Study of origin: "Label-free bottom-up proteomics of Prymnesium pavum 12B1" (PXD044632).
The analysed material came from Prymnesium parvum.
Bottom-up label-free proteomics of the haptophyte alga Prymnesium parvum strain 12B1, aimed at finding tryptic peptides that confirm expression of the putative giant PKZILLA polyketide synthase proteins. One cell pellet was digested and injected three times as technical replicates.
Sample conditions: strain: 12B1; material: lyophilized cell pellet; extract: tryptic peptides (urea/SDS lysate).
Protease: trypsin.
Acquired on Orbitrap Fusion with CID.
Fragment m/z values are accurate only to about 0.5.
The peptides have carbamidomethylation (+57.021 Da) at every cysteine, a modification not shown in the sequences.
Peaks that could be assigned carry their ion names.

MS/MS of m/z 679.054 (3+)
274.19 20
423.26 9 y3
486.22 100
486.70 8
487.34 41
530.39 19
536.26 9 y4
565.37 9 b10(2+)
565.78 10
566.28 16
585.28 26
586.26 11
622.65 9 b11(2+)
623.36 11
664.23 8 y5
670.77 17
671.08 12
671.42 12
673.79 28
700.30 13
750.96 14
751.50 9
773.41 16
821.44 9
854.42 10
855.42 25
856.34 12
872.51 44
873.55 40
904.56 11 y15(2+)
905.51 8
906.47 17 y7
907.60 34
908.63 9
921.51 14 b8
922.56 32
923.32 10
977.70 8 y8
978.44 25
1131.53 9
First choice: NLIRPILTHANQQIFTR (confident)
Matched intensity: 13%; Backbone bonds with an ion: 8 of 16; From protein: 40S ribosomal protein S25 (AB1Y20_011344, A0AB34IMA9); Protein's organism: Prymnesium parvum; Residues the ladder does not order: N1-L2, I3-T8, F15-R17